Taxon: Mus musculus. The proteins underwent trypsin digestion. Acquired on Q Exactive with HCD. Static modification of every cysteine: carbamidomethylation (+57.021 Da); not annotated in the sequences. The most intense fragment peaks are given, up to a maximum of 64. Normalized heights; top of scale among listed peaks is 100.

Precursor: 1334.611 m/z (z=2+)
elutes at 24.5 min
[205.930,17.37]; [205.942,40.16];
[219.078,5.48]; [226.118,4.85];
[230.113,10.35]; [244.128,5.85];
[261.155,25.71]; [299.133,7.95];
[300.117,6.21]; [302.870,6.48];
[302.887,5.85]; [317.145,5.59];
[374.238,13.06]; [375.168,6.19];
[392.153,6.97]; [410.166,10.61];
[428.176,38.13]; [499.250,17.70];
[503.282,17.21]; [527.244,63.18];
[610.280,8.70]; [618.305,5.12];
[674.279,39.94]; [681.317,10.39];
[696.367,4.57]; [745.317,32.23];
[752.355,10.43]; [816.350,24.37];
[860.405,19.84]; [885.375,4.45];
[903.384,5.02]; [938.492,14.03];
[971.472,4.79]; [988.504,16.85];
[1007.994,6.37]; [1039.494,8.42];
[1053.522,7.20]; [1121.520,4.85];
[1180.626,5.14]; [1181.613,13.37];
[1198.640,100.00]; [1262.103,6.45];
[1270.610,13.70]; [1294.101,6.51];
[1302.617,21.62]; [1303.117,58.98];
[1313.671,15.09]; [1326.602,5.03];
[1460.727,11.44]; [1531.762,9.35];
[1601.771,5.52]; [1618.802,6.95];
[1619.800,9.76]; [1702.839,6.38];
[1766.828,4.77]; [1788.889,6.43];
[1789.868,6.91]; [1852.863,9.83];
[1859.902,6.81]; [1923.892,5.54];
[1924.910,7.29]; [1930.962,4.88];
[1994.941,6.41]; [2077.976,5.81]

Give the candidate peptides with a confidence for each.
(pyro)-QSTQVM(ox)AASM(ox)SAFDPLKNQDEINK
Est. probability: 99%

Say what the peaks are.
219.078 = internal M(ox)A; 230.113 = internal TQ; 244.128 = y2-NH3; 261.155 = y2; 299.133 = internal STQ-H2O; 300.117 = b3; 317.145 = internal STQ; 374.238 = y3; 375.168 = internal QVM(ox); 410.166 = b4-H2O; 428.176 = b4; 499.250 = a5; 503.282 = y4; 527.244 = b5; 610.280 = b6-CH4SO; 618.305 = y5; 674.279 = b6; 681.317 = b7-CH4SO; 696.367 = internal PLKNQD; 745.317 = b7; 752.355 = b8-CH4SO; 816.350 = b8; 860.405 = y7; 885.375 = b9-H2O; 903.384 = b9; 971.472 = y8-NH3; 988.504 = y8; 1180.626 = y10-H2O; 1181.613 = y10-NH3; 1198.640 = y10; 1302.617 = p-CH4SO(2+); 1303.117 = p-CH4SO(2+) M+1; 1313.671 = y11; 1460.727 = y12; 1531.762 = y13; 1601.771 = y14-NH3; 1618.802 = y14; 1619.800 = y14 M+1; 1852.863 = y16; 1859.902 = y17-CH4SO; 1923.892 = y17; 1924.910 = y17 M+1; 1994.941 = y18; 2077.976 = y19-CH4SO

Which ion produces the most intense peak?
m/z 1198.640, ion y10, the last 10 residues (PLKNQDEINK), charge 1+.

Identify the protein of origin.
TFG protein (Tfg, Q9Z1A1), residues 157 to 180.

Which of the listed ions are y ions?
y2, y3, y4, y5, y7, y8, y10, y11, y12, y13, y14, y16, y17 and y18.

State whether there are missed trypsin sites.
1 found, after K17.